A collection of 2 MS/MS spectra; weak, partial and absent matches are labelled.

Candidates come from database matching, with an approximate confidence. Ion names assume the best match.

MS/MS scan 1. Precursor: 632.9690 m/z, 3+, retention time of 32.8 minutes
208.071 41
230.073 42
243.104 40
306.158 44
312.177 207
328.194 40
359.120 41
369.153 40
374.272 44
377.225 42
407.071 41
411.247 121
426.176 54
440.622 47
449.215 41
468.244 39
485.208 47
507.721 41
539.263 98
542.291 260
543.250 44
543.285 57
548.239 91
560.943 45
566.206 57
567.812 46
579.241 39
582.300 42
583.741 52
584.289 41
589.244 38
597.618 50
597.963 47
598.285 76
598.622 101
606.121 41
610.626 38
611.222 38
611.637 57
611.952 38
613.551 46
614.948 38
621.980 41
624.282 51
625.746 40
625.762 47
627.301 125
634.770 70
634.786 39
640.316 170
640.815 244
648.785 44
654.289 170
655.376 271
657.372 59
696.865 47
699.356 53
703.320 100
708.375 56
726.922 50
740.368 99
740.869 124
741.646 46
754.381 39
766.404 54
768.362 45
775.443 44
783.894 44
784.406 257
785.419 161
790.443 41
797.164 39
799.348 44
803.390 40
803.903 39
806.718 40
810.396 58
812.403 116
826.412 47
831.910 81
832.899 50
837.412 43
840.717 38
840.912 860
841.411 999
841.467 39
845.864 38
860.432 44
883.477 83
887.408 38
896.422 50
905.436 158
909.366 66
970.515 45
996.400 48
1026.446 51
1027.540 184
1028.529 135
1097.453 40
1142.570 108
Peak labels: y16^2 isotope (841.411), y16^2 (840.912), y5 (655.376), y4 (542.291), y6 (784.406), y11^2 isotope (640.815), y2 (312.177), y9 (1027.540), y11^2 (640.316), y17^2 (905.436), parent-NH3^3 (627.301), y13^2 isotope (740.869), y3 (411.247), y15^2 (812.403), y10 (1142.570), y13^2 (740.368), b12-H2O^2 (548.239), y7 (883.477), y16-H2O^2 (831.910), b10-H2O (909.366), y6-H2O (766.404), y17-H2O^2 (896.422), b11-H2O (996.400), y12^2 (696.865), y16^3 (560.943), y8 (970.515), y14^2 (783.894), y5^2 (328.194), y15-H2O^2 (803.390)
Best hit: SEGGSSIHDGSVELMVHR, 0.75 / anything else, 0.25

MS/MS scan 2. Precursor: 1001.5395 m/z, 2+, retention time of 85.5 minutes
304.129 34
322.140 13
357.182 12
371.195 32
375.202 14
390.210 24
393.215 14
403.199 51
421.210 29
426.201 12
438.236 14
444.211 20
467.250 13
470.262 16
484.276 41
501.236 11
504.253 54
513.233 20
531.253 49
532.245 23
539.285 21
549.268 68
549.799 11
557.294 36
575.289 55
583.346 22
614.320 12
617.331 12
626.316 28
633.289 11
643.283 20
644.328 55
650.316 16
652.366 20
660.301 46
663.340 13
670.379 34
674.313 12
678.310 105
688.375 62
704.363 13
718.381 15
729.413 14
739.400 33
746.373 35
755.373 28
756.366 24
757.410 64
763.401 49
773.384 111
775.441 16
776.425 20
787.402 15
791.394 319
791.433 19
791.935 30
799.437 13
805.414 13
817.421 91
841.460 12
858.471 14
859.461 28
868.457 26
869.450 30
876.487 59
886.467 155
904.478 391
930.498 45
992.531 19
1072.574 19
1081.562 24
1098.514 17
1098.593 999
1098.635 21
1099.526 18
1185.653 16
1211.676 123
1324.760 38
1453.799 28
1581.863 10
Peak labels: y10 (1098.593), b8 (904.478), b7 (791.394), b8-H2O (886.467), y11 (1211.676), b7-H2O (773.384), y7 (817.421), y6 (688.375), a8 (876.487), y5 (575.289), b6 (644.328), y4 (504.253), a7 (763.401), y8 (930.498), b6-H2O (626.316), y3 (390.210), y10-NH3 (1081.562), internal SVQE (444.211), b10 (1072.574), parent-H2O^2 (992.531), b11 (1185.653), y10^2 (549.799)
Best hit: LSSVQEFIPALELANSQR, 0.75 / anything else, 0.25

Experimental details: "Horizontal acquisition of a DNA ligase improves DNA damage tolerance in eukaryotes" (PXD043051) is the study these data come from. Source organism: Adineta vaga. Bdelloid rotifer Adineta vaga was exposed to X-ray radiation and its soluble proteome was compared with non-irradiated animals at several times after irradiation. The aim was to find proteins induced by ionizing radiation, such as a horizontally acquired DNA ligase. enzyme=trypsin. Instrument | timsTOF Pro.